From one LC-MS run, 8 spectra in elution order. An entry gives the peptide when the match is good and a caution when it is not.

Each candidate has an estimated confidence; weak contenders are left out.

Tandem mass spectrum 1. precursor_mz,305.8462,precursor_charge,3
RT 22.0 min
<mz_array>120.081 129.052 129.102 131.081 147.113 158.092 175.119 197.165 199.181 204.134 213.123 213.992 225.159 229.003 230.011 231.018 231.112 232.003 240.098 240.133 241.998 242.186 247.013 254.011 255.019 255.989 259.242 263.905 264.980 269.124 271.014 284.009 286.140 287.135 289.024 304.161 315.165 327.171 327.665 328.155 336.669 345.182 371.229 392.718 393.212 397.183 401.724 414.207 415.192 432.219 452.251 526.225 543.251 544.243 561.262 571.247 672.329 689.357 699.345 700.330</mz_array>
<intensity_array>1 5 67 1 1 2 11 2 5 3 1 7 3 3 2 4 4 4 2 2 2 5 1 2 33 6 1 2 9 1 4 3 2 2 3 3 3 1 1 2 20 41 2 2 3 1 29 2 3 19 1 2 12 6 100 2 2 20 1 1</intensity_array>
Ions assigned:
  175.119 y1 +R
  304.161 y2 +E
  432.219 y3 +Q
  561.262 y4 +E
  689.357 y5 +K
  345.182 y5^2
  401.724 y6^2 +L
  158.092 y1-17
  287.135 y2-17
  414.207 y3-18
  415.192 y3-17
  543.251 y4-18
  672.329 y5-17
  336.669 y5-17^2
  392.718 y6-18^2
  393.212 y6-17^2
  199.181 a2
  242.186 internal LK
  371.229 internal LKE
Putative peptide: ILKEQER
ID confidence: 70%
Other possibilities: LLKEQER [25%]

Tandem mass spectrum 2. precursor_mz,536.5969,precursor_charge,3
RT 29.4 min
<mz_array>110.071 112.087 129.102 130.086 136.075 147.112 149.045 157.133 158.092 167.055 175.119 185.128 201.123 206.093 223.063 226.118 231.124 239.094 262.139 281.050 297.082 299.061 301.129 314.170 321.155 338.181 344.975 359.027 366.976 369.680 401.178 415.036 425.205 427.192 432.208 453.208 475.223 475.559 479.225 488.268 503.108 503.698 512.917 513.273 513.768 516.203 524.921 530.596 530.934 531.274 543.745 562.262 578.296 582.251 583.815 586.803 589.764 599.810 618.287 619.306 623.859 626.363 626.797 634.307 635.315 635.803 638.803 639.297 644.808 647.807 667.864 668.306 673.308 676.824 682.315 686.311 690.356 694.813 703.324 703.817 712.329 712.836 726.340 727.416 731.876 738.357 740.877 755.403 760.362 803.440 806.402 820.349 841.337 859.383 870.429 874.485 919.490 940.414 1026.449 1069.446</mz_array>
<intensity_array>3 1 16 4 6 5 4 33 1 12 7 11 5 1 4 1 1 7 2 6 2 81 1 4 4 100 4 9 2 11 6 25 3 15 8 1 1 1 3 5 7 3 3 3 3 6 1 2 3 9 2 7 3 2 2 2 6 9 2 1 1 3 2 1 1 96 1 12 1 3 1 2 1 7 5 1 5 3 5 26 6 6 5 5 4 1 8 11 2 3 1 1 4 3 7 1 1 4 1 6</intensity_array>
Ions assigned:
  175.119 y1 +R
  338.181 y2 +Y
  453.208 y3 +D
  582.251 y4 +E
  738.357 y5 +R
  369.680 y5^2
  427.192 y6^2 +N(deam)
  647.807 y10^2
  432.208 y10^3
  712.329 y11^2 +E
  475.223 y11^3
  512.917 y12^3 +I
  185.128 b2 +AI
  314.170 b3 +E
  626.363 b6 +VGR
  755.403 b7 +E
  870.429 b8 +N(deam)
  513.768 b9^2 +R
  635.803 b11^2 +ED
  158.092 y1-17
  321.155 y2-17
  589.764 y9-17^2
  638.803 y10-18^2
  639.297 y10-17^2
  703.324 y11-18^2
  703.817 y11-17^2
  760.362 y12-17^2
  626.797 b11-18^2
  157.133 a2
  530.596 prec-18^3
  401.178 internal REN(deam)
  516.203 internal N(deam)RED
  112.087 imm(R-17)
  136.075 imm(Y)
  475.559 y11^3 isotope
  530.934 prec-18^3 isotope
  712.836 y11^2 isotope
Putative peptide: AIEVGREN(deam)REDYR
ID confidence: 99%
Likely co-fragmented peptide: KKDFDTALKHYDK, 3+, precursor 536.95. Ions: y1 147.112, y2 262.139, y3 425.205, y4 562.262, y5 690.356, y6 803.440, b7 806.402, b8 919.490

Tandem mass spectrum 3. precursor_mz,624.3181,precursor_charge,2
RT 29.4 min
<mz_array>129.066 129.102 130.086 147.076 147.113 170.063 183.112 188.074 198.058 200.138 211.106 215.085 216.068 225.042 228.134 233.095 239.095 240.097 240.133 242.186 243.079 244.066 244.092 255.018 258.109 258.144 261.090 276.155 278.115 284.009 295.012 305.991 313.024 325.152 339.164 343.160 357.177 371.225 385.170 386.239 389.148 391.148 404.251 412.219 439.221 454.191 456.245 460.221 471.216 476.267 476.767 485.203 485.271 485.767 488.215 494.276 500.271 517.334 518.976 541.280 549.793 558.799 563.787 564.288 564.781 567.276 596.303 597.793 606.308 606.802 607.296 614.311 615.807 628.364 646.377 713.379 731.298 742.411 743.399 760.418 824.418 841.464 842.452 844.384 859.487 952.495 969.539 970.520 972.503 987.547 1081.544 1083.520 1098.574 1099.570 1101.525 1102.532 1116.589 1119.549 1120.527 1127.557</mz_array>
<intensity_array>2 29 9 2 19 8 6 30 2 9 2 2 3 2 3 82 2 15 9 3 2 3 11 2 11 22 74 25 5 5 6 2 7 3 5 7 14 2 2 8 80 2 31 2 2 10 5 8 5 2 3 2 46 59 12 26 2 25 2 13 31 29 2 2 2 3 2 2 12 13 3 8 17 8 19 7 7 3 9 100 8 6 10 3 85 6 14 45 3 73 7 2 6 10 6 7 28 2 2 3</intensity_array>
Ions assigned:
  147.113 y1 +K
  276.155 y2 +E
  404.251 y3 +K
  517.334 y4 +L
  646.377 y5 +E
  760.418 y6 +N
  859.487 y7 +V
  987.547 y8 +Q
  494.276 y8^2
  1116.589 y9 +E
  558.799 y9^2
  261.090 b2 +ME
  389.148 b3 +Q
  488.215 b4 +V
  731.298 b6 +NE
  844.384 b7 +L
  1101.525 b9 +KE
  129.102 y1-18
  130.086 y1-17
  258.144 y2-18
  386.239 y3-18
  628.364 y5-18
  742.411 y6-18
  743.399 y6-17
  969.539 y8-18
  970.520 y8-17
  485.271 y8-18^2
  485.767 y8-17^2
  1098.574 y9-18
  1099.570 y9-17
  549.793 y9-18^2
  243.079 b2-18
  1083.520 b9-18
  233.095 a2
  460.221 a4
  615.807 prec-17^2
  200.138 internal QV-28
  228.134 internal QV
  240.097 internal EQ-18
  242.186 internal LK
  244.092 internal NE
  258.109 internal EQ
  325.152 internal VNE-18
  339.164 internal EQV-18
  343.160 internal VNE
  357.177 internal EQV
  456.245 internal VNEL
  471.216 internal EQVN
  500.271 internal ELKE
  1102.532 b9 isotope
Putative peptide: MEQVNELKEK
ID confidence: 99%

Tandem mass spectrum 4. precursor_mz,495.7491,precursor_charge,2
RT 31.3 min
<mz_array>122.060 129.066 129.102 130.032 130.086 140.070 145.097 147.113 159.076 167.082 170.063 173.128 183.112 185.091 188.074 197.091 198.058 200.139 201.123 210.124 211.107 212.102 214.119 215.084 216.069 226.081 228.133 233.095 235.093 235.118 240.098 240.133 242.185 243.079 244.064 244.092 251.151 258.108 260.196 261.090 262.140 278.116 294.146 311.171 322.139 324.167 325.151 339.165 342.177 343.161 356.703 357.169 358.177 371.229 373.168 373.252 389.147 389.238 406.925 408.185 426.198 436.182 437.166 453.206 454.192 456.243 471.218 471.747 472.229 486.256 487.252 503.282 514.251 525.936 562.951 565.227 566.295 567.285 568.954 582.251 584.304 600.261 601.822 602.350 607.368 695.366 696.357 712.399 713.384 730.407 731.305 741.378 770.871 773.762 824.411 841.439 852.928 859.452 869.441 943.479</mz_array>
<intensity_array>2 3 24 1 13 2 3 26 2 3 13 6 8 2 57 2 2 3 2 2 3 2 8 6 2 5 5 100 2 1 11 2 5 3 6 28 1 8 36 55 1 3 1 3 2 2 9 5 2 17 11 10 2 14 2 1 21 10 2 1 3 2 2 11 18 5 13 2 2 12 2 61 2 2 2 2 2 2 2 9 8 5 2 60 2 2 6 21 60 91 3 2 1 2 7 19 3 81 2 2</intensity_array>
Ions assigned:
  147.113 y1 +K
  260.196 y2 +L
  389.238 y3 +E
  503.282 y4 +N
  602.350 y5 +V
  730.407 y6 +Q
  859.452 y7 +E
  261.090 b2 +ME
  389.147 b3 +Q
  731.305 b6 +VNE
  129.102 y1-18
  130.086 y1-17
  242.185 y2-18
  371.229 y3-18
  486.256 y4-17
  712.399 y6-18
  713.384 y6-17
  356.703 y6-18^2
  841.439 y7-18
  243.079 b2-18
  233.095 a2
  200.139 internal QV-28
  214.119 internal VN
  226.081 internal NE-18
  228.133 internal QV
  240.098 internal EQ-18
  244.092 internal NE
  258.108 internal EQ
  325.151 internal VNE-18
  342.177 internal QVN
  343.161 internal VNE
  456.243 internal VNEL
  471.218 internal EQVN
Putative peptide: MEQVNELK
ID confidence: 99%

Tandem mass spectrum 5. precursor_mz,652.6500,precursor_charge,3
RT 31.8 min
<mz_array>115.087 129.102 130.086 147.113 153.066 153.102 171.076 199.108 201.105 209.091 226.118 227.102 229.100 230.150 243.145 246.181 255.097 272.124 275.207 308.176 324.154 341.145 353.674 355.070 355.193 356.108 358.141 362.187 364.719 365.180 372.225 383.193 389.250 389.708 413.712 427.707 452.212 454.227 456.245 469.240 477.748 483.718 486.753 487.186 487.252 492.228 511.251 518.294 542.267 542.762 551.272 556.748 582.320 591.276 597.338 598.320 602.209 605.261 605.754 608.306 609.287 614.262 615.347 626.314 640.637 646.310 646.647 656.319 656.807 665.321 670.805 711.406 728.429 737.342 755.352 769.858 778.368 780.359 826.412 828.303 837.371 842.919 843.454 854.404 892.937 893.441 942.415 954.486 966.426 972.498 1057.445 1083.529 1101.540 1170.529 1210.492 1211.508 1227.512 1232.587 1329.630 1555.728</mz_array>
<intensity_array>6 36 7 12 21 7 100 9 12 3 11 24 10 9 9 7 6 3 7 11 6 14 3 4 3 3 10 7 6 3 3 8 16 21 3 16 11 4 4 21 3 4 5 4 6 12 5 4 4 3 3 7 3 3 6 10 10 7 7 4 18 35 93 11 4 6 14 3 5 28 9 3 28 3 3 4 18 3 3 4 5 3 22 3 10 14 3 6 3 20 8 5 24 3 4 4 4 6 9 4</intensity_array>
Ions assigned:
  147.113 y1 +K
  275.207 y2 +K
  389.250 y3 +N
  518.294 y4 +E
  615.347 y5 +P
  308.176 y5^2
  728.429 y6 +L
  364.719 y6^2
  843.454 y7 +D
  972.498 y8 +E
  486.753 y8^2
  1101.540 y9 +E
  551.272 y9^2
  1232.587 y10 +M
  1329.630 y11 +P
  665.321 y11^2
  1555.728 y13 +PE
  778.368 y13^2
  892.937 y15^2 +TK
  201.105 b3^2 +(ac)-ETK
  129.102 y1-18
  130.086 y1-17
  372.225 y3-17
  597.338 y5-18
  598.320 y5-17
  711.406 y6-17
  954.486 y8-18
  477.748 y8-18^2
  1083.529 y9-18
  542.267 y9-18^2
  542.762 y9-17^2
  656.319 y11-18^2
  656.807 y11-17^2
  769.858 y13-17^2
  255.097 b2-18
  383.193 b3-18
  609.287 b5-18
  353.674 b6-18^2
  966.426 b8-18
  483.718 b8-18^2
  1210.492 b10-18
  605.754 b10-18^2
  646.647 prec-18^3
  199.108 internal PE-28
  209.091 internal PE-18
  227.102 internal PE
  229.100 internal PM
  230.150 internal TK
  243.145 internal NK
  324.154 internal PEP
  341.145 internal PEN
  358.141 internal EPM
  454.227 internal LPEN
  456.245 internal TKPE
  469.240 internal PENK
  487.186 internal EPME
  602.209 internal PMEED
  893.441 y15^2 isotope
Putative peptide: (ac)-ETKPEPMEEDLPENKK
ID confidence: 90%

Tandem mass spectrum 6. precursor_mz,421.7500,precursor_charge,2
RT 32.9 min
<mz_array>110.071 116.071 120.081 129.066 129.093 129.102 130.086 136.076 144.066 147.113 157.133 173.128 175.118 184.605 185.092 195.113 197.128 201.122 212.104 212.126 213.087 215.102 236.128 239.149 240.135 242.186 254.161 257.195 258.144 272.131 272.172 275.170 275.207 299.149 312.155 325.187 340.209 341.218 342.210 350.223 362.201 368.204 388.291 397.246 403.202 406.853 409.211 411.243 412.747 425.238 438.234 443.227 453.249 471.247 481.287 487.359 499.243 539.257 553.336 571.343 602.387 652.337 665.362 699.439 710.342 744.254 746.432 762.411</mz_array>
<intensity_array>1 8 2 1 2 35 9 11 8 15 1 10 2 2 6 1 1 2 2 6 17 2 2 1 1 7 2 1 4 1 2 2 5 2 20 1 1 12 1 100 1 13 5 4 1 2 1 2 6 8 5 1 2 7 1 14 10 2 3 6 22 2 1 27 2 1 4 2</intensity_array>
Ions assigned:
  147.113 y1 +K
  275.207 y2 +K
  388.291 y3 +L
  487.359 y4 +V
  602.387 y5 +D
  699.439 y6 +P
  350.223 y6^2
  144.066 b1 +(ac)-T
  129.102 y1-18
  130.086 y1-17
  257.195 y2-18
  341.218 y6-18^2
  116.071 a1
  412.747 prec-18^2
  185.092 internal PD-28
  213.087 internal PD
  215.102 internal DV
  242.186 internal LK
  312.155 internal PDV
  425.238 internal PDVL
  553.336 internal PDVLK
Putative peptide: (ac)-TPDVLKK
ID confidence: 90%

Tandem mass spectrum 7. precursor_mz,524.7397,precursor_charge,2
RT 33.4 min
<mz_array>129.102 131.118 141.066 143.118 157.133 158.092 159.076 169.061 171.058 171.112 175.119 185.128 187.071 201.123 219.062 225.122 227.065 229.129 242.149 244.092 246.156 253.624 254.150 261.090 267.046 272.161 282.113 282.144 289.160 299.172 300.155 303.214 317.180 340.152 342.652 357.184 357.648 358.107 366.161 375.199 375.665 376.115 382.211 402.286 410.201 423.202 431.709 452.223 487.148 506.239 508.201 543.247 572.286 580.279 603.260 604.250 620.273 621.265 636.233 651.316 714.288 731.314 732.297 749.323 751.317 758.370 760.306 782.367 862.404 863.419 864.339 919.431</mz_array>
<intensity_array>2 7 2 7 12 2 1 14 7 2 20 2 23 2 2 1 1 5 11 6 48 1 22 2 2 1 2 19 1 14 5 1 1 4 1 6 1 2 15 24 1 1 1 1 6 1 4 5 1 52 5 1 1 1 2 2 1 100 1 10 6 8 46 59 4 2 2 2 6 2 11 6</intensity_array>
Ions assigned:
  175.119 y1 +R
  246.156 y2 +A
  375.199 y3 +E
  506.239 y4 +M
  253.624 y4^2
  621.265 y5 +N(deam)
  749.323 y6 +Q
  862.404 y7 +L
  431.709 y7^2
  919.431 y8 +G
  187.071 b2 +EG
  300.155 b3 +L
  158.092 y1-17
  229.129 y2-17
  357.184 y3-18
  603.260 y5-18
  731.314 y6-18
  732.297 y6-17
  366.161 y6-18^2
  169.061 b2-18
  282.144 b3-18
  410.201 b4-18
  159.076 a2
  272.161 a3
  143.118 internal GL-28
  171.112 internal GL
  242.149 internal LQ
  244.092 internal QN(deam)
  261.090 internal ME
  299.172 internal GLQ
  358.107 internal N(deam)ME-18
  376.115 internal N(deam)ME
Putative peptide: EGLQN(deam)MEAR
ID confidence: 99%

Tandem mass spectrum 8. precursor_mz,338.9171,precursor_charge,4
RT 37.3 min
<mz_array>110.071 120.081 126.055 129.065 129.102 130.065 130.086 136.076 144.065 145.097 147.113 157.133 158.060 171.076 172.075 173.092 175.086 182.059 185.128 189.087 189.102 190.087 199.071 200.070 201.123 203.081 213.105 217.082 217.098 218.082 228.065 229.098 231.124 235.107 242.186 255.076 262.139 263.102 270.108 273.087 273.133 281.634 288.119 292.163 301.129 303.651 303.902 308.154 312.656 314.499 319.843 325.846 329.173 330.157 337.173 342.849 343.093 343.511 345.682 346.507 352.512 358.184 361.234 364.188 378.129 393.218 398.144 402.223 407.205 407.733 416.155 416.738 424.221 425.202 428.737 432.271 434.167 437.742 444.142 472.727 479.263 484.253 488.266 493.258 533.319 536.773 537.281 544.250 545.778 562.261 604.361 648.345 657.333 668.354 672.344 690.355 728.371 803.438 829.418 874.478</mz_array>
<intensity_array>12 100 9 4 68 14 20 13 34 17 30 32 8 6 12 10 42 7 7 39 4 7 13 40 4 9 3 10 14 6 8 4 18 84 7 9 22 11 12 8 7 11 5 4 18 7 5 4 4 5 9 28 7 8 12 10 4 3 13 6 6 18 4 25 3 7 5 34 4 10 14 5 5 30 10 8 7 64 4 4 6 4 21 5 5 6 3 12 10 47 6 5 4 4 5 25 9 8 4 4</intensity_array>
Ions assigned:
  147.113 y1 +K
  262.139 y2 +D
  425.202 y3 +Y
  213.105 y3^2
  562.261 y4 +H
  281.634 y4^2
  690.355 y5 +K
  345.682 y5^2
  803.438 y6 +L
  402.223 y6^2
  874.478 y7 +A
  437.742 y7^2
  292.163 y7^3
  488.266 y8^2 +T
  325.846 y8^3
  545.778 y9^2 +D
  364.188 y9^3
  263.102 b2 +DF
  378.129 b3 +D
  129.102 y1-18
  130.086 y1-17
  544.250 y4-18
  672.344 y5-18
  393.218 y6-18^2
  428.737 y7-18^2
  479.263 y8-18^2
  536.773 y9-18^2
  235.107 a2
  145.097 internal TA-28
  157.133 internal AL-28
  173.092 internal TA
  185.128 internal AL
  189.087 internal DT-28
  199.071 internal DT-18
  217.082 internal DT
  242.186 internal LK
  270.108 internal DTA-18
  273.133 internal HY-28
  288.119 internal DTA
  301.129 internal HY
  416.155 internal HYD
  110.071 imm(H)
  120.081 imm(F)
  136.076 imm(Y)
Putative peptide: DFDTALKHYDK
ID confidence: 99%

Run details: The sample originates from Homo sapiens. Digestion protease: trypsin. Ion dissociation was performed by HCD.